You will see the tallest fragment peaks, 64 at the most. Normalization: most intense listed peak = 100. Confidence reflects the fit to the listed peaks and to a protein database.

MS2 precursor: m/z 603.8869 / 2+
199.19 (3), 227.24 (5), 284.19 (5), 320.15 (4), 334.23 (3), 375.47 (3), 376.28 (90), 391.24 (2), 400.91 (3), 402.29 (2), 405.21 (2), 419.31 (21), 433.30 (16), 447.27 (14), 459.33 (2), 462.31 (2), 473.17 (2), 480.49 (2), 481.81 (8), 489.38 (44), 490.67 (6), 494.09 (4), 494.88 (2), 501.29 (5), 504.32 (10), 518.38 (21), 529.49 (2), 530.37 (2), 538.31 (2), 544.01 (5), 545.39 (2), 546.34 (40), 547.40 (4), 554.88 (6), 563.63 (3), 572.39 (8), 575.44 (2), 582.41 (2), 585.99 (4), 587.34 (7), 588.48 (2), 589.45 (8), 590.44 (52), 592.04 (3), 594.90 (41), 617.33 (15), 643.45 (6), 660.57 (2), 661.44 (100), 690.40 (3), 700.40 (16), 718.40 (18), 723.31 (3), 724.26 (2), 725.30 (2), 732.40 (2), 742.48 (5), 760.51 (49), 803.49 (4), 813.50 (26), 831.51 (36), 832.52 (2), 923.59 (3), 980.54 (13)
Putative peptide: LLGYVATLK[+229.1629]
Confidence: 99%
Molecular formula: C55[13C]4H100N11[15N]O14 | Share of listed intensity explained: 83% | Cleavages seen: 7 of 8 | Protein: Cold shock domain-containing protein E1 (CSDE1, O75534) | Location: 519-527
Marked peaks: {"a2": 199.19, "b2": 227.24, "b3": 284.19, "y1": 376.28, "a4": 419.31, "b4": 447.27, "y2": 489.38, "a5": 518.38, "b5": 546.34, "y3-18": 572.39, "a6": 589.45, "y3": 590.44, "precursor-18^2+": 594.90, "b6": 617.33, "y4-18": 643.45, "y4": 661.44, "a7": 690.40, "b7-18": 700.40, "b7": 718.40, "y5-18": 742.48, "y5": 760.51, "a8": 803.49, "b8-18": 813.50, "b8": 831.51, "b8 iso1": 832.52, "y6": 923.59, "y7": 980.54}

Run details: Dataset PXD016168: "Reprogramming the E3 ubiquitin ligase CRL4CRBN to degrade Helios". The sample originates from Homo sapiens. For digestion, trypsin was used. Instrument = Orbitrap Fusion Lumos; fragmentation = CID. MS2 resolution: low (0.5 m/z tolerance).